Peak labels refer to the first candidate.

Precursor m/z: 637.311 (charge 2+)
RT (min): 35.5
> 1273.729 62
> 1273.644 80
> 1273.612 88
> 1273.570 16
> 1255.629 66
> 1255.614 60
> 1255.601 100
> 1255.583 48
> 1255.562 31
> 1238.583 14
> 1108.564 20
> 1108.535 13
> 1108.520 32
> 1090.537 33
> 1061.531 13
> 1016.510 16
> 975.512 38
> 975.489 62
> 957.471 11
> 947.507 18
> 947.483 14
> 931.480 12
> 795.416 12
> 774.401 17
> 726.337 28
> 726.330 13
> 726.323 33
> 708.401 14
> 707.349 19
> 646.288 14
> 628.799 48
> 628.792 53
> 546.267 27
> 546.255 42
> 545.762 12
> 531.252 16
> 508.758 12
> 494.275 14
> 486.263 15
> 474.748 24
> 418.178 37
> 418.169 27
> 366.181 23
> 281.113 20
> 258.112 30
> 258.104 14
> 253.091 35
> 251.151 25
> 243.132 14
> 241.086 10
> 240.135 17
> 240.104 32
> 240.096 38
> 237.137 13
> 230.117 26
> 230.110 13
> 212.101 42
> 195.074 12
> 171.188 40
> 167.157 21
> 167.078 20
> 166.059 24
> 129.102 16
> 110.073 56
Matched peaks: 281.113 [y2], 418.169 [y3], 531.252 [y4], 646.288 [y5], 1016.510 [y8], 508.758 [y8++], 258.112 [b2], 1108.520 [b9], 240.096 [b2-H2O], 241.086 [b2-NH3], 726.330 [b6-NH3], 975.489 [b8-H2O], 1090.537 [b9-H2O], 545.762 [b9-H2O++], 546.255 [b9-NH3++], 230.117 [a2], 628.792 [parent-NH3++], 1273.612 [parent], 494.275 [int. KDIH], 110.073 [H immonium]
Ranking:
1) QEIEKDIHDF, very high, 99%
Formula: C56H84N14O20
Cleavages seen: 6 of 9
Observed mass: 1272.607 Da
Order not fixed by the main ion series: Q1-E2, I3-K5

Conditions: The material is from Homo sapiens. The sample: strain: LCL 721.220; material: B-lymphoblast cell line; genotype: HLA-B*44:02 with tapasin; extract: MHC class I immunoaffinity purified peptides, acid eluted; fraction: 5. Digestion enzyme: none used. The measurements were made on TripleTOF 5600.